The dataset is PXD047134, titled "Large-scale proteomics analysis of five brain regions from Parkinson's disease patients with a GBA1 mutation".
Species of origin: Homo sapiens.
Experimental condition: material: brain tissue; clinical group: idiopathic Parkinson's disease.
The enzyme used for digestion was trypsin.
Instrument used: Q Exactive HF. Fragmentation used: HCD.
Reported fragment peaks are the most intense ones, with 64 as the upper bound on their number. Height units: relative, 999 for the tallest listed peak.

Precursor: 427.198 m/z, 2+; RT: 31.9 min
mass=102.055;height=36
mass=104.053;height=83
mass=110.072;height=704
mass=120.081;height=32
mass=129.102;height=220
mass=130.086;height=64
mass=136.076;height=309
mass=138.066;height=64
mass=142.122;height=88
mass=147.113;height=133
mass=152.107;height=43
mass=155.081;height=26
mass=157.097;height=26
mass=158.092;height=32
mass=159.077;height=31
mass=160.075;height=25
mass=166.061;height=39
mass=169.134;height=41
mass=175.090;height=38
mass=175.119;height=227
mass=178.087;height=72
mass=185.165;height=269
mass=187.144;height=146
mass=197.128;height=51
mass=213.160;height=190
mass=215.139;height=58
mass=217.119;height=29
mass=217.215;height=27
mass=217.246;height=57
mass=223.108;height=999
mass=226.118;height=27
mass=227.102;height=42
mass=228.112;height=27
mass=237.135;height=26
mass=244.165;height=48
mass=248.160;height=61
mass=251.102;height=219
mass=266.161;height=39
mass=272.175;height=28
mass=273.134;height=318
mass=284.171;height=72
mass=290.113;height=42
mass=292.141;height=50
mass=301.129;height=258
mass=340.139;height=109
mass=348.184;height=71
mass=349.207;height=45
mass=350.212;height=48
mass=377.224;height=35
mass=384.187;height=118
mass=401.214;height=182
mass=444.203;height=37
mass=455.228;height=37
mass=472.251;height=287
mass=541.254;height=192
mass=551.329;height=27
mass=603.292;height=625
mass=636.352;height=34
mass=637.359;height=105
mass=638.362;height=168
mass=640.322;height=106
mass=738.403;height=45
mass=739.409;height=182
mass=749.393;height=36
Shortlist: {"SYMAPER": "95%"}
Mods: none
Monoisotopic mass: 852.3800 Da
Matched intensity: 40%
Bonds covered: 4 of 6
Protein match: Dual specificity mitogen-activated protein kinase kinase 2 (MAP2K2, P36507)
Position in protein: 232-238
Order not fixed by the main ion series: S1-Y2, P5-E6
Explained peaks: [(175.119, "y1"), (401.214, "y3"), (472.251, "y4"), (603.292, "y5"), (251.102, "b2"), (158.092, "y1-NH3"), (384.187, "y3-NH3"), (455.228, "y4-NH3"), (223.108, "a2"), (102.055, "imm(E)"), (104.053, "imm(M)"), (136.076, "imm(Y)")]